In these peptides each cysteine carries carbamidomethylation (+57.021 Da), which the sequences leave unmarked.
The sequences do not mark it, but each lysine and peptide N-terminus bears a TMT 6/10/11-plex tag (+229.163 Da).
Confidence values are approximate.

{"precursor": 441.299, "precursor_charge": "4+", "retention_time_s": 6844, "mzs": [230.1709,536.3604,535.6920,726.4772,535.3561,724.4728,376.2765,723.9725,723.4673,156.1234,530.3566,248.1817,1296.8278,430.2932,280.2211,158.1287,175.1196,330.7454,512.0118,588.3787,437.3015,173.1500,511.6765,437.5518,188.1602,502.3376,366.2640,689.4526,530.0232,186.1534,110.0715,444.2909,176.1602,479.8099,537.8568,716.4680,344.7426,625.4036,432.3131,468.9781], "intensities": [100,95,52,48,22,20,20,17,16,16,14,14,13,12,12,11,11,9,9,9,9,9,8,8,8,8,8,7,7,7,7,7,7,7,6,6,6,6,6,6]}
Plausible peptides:
1) KTAGAAAKK (prob. 0.90)
PTMs: only the fixed ones
Taxon: Mus musculus
Residues whose order the peaks leave open: G4-A5, A7-K8
Peak identities: 376.28 is y1+; 502.34 is y6++; 537.86 is y7++; 588.38 is y8++; 344.74 is b2++; 444.29 is b5++; 479.81 is b6++; 230.17 is cleaved tag

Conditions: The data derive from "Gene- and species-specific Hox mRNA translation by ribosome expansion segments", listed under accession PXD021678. The sample is from Mus musculus. Recorded for this sample: strain: C3H/10T1/2; material: cell lysate; extract: 4xS1m aptamer RNA pulldown, RNase A eluate. Protease used: trypsin. Spectra from LTQ Orbitrap Elite, fragmentation method HCD.